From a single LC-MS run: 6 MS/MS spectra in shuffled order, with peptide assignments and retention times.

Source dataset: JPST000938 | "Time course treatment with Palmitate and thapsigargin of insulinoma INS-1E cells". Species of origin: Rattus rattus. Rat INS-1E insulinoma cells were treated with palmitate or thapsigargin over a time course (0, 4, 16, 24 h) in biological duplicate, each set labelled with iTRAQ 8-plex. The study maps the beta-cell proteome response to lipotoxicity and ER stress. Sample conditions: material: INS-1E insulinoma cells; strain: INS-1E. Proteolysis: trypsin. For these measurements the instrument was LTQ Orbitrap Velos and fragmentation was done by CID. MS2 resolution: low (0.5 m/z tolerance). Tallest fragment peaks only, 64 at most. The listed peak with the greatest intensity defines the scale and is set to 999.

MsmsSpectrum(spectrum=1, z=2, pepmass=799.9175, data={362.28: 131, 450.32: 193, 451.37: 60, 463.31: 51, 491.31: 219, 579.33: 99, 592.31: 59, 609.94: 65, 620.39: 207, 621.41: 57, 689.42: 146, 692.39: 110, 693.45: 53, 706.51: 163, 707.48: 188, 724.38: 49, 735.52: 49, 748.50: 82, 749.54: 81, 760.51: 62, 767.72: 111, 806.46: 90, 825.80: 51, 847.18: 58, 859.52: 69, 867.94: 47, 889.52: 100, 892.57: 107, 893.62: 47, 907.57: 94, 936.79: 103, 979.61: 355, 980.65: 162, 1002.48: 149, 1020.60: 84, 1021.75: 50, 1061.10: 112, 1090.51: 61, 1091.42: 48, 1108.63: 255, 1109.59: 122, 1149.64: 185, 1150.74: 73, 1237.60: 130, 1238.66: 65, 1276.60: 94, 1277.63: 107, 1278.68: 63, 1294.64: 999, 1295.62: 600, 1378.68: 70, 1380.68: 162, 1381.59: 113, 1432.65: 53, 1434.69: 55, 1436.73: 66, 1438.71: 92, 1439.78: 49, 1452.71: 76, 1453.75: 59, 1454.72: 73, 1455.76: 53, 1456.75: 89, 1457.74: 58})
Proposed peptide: (+304.21)-GEESVTLEQFR [99%]
Fragment annotation:
450.32 y(3)
579.33 y(4)
692.39 y(5)
892.57 y(7)
979.61 y(8)
1108.63 y(9)
1237.60 y(10)
362.28 b(1)
491.31 b(2)
620.39 b(3)
707.48 b(4)
806.46 b(5)
907.57 b(6)
1020.60 b(7)
1149.64 b(8)
1277.63 b(9)
1090.51 y(9)-H2O
689.42 b(4)-H2O
889.52 b(6)-H2O
463.31 a(2)
592.31 a(3)
451.37 y(3) isotope
621.41 b(3) isotope
693.45 y(5) isotope
893.62 y(7) isotope
980.65 y(8) isotope
1021.75 b(7) isotope
1091.42 y(9)-H2O isotope
1109.59 y(9) isotope
1150.74 b(8) isotope
1238.66 y(10) isotope
1278.68 b(9) isotope
Recorded at 44.7 min

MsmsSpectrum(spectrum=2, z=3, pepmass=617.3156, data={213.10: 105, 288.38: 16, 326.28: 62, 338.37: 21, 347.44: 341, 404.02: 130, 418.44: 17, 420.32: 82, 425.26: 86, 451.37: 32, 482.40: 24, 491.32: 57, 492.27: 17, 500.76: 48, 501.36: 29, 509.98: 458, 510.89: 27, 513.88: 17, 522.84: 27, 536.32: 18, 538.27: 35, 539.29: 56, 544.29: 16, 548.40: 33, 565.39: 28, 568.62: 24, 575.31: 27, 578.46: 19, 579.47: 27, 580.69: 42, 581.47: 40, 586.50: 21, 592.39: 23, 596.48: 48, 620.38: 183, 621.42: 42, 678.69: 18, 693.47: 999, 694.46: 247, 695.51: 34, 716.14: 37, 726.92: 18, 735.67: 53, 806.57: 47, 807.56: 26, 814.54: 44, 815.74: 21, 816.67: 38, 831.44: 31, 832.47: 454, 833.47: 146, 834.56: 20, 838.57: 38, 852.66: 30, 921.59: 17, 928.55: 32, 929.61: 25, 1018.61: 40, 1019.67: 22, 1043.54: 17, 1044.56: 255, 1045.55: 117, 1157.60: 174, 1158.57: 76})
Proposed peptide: (+304.21)-DAEPDPDLPGGGLHR [99%]
Fragment annotation:
425.26 y(3)
213.10 y(3)(2+)
482.40 y(4)
539.29 y(5)
596.48 y(6)
693.47 y(7)
347.44 y(7)(2+)
806.57 y(8)
404.02 y(8)(2+)
921.59 y(9)
1018.61 y(10)
509.98 y(10)(2+)
716.14 y(14)(2+)
420.32 b(1)
491.32 b(2)
620.38 b(3)
832.47 b(5)
1044.56 b(7)
522.84 b(7)(2+)
1157.60 b(8)
838.57 b(14)(2+)
814.54 b(5)-H2O
592.39 a(3)
492.27 b(2) isotope
621.42 b(3) isotope
694.46 y(7) isotope
807.56 y(8) isotope
833.47 b(5) isotope
1019.67 y(10) isotope
1045.55 b(7) isotope
1158.57 b(8) isotope
Recorded at 36.0 min

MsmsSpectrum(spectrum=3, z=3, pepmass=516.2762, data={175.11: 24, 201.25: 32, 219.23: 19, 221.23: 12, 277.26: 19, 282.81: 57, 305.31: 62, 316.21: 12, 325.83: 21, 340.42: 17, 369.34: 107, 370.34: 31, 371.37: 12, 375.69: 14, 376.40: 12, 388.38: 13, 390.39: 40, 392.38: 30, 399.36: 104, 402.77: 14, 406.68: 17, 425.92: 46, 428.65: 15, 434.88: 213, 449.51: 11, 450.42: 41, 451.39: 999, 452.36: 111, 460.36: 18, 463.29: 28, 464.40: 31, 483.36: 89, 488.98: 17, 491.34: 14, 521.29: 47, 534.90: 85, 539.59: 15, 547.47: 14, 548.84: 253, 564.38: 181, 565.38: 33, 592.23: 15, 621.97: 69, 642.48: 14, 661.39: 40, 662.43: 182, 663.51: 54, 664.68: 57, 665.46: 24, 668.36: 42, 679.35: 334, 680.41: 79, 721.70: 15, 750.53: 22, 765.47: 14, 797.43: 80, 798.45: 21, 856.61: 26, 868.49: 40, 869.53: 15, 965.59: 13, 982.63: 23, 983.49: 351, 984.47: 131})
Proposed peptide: (+304.21)-SEM(+15.99)EADIK(+304.21) [99%]
Fragment annotation:
451.39 y(1)
564.38 y(2)
282.81 y(2)(2+)
679.35 y(3)
750.53 y(4)
392.38 b(1)
521.29 b(2)
668.36 b(3)
797.43 b(4)
399.36 b(4)(2+)
868.49 b(5)
434.88 b(5)(2+)
983.49 b(6)
548.84 b(7)(2+)
661.39 y(3)-H2O
662.43 y(3)-NH3
390.39 b(4)-H2O(2+)
425.92 b(5)-H2O(2+)
483.36 b(6)-H2O(2+)
452.36 y(1) isotope
565.38 y(2) isotope
663.51 y(3)-NH3 isotope
680.41 y(3) isotope
798.45 b(4) isotope
869.53 b(5) isotope
984.47 b(6) isotope
Recorded at 18.8 min

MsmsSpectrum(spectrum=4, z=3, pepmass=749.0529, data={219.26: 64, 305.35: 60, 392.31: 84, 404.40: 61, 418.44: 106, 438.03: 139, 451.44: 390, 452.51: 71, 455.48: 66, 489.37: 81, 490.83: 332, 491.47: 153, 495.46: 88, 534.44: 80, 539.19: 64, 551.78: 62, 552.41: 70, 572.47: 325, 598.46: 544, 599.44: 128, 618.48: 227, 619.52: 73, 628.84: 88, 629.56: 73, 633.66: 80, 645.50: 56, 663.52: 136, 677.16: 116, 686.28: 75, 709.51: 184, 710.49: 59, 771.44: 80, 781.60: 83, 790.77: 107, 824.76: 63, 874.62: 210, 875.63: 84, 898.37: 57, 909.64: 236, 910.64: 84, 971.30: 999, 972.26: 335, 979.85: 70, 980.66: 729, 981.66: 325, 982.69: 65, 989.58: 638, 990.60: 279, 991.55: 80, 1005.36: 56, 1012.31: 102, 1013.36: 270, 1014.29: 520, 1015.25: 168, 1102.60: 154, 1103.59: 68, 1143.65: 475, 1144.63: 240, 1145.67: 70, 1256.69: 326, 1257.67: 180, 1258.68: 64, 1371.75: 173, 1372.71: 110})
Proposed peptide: (+304.21)-LAEYQAYIDFEM(+15.99)K(+304.21) [90%]
Fragment annotation:
451.44 y(1)
598.46 y(2)
874.62 y(4)
438.03 y(4)(2+)
989.58 y(5)
495.46 y(5)(2+)
1102.60 y(6)
551.78 y(6)(2+)
633.66 y(7)(2+)
418.44 b(1)
489.37 b(2)
618.48 b(3)
781.60 b(4)
909.64 b(5)
455.48 b(5)(2+)
980.66 b(6)
490.83 b(6)(2+)
1143.65 b(7)
572.47 b(7)(2+)
1256.69 b(8)
628.84 b(8)(2+)
1371.75 b(9)
824.76 b(11)(2+)
709.51 y(3)-H2O
452.51 y(1) isotope
599.44 y(2) isotope
619.52 b(3) isotope
875.63 y(4) isotope
910.64 b(5) isotope
981.66 b(6) isotope
990.60 y(5) isotope
1103.59 y(6) isotope
1144.63 b(7) isotope
1257.67 b(8) isotope
1372.71 b(9) isotope
Recorded at 56.5 min

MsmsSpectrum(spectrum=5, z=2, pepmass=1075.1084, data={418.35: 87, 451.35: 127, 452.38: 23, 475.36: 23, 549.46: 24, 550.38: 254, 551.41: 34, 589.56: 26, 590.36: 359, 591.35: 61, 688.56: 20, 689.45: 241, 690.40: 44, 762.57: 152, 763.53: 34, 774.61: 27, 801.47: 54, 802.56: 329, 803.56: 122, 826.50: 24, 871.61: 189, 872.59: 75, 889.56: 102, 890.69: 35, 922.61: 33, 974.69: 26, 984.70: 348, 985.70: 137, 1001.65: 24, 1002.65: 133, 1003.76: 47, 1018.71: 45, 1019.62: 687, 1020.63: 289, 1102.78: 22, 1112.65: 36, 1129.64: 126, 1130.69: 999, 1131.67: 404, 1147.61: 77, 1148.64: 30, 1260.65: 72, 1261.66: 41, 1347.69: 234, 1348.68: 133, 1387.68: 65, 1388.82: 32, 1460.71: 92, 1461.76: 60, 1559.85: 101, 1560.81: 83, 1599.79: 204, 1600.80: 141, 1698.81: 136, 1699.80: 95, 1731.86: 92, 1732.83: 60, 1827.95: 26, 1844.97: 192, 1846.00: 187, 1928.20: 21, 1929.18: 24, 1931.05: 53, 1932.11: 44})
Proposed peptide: (+304.21)-LGDVISIQPC(+57.02)PDVK(+304.21) [99%]
Fragment annotation:
451.35 y(1)
550.38 y(2)
762.57 y(4)
922.61 y(5)
1019.62 y(6)
1147.61 y(7)
1260.65 y(8)
1347.69 y(9)
1460.71 y(10)
1559.85 y(11)
1731.86 y(13)
418.35 b(1)
475.36 b(2)
590.36 b(3)
689.45 b(4)
802.56 b(5)
889.56 b(6)
1002.65 b(7)
1130.69 b(8)
1387.68 b(10)
1599.79 b(12)
1698.81 b(13)
1001.65 y(6)-H2O
1129.64 y(7)-H2O
871.61 b(6)-H2O
984.70 b(7)-H2O
1112.65 b(8)-H2O
774.61 a(5)
974.69 a(7)
1102.78 a(8)
452.38 y(1) isotope
551.41 y(2) isotope
591.35 b(3) isotope
690.40 b(4) isotope
763.53 y(4) isotope
803.56 b(5) isotope
872.59 b(6)-H2O isotope
890.69 b(6) isotope
985.70 b(7)-H2O isotope
1003.76 b(7) isotope
1020.63 y(6) isotope
1131.67 b(8) isotope
1148.64 y(7) isotope
1261.66 y(8) isotope
1348.68 y(9) isotope
1388.82 b(10) isotope
1461.76 y(10) isotope
1560.81 y(11) isotope
1600.80 b(12) isotope
1699.80 b(13) isotope
1732.83 y(13) isotope
Recorded at 53.5 min

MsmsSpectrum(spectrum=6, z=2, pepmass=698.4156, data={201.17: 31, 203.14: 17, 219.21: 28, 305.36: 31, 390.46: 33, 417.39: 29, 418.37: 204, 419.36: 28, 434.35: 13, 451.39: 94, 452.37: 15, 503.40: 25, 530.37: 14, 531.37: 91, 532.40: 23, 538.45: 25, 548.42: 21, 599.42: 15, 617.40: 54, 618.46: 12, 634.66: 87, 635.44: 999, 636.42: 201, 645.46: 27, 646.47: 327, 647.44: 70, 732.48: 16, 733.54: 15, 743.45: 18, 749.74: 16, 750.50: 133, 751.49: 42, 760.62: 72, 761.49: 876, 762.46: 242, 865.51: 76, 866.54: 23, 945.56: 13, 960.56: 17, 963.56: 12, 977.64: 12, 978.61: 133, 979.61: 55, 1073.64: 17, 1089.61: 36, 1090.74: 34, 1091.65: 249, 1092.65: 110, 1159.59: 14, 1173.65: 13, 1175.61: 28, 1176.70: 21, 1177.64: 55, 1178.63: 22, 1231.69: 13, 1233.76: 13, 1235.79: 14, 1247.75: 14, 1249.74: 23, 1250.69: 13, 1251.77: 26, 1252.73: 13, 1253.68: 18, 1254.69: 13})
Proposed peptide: (+304.21)-LLDDPSK(+304.21) [99%]
Fragment annotation:
451.39 y(1)
538.45 y(2)
635.44 y(3)
750.50 y(4)
865.51 y(5)
978.61 y(6)
418.37 b(1)
531.37 b(2)
646.47 b(3)
761.49 b(4)
945.56 b(6)
617.40 y(3)-H2O
390.46 a(1)
503.40 a(2)
419.36 b(1) isotope
452.37 y(1) isotope
532.40 b(2) isotope
636.42 y(3) isotope
647.44 b(3) isotope
751.49 y(4) isotope
762.46 b(4) isotope
866.54 y(5) isotope
979.61 y(6) isotope
Recorded at 39.0 min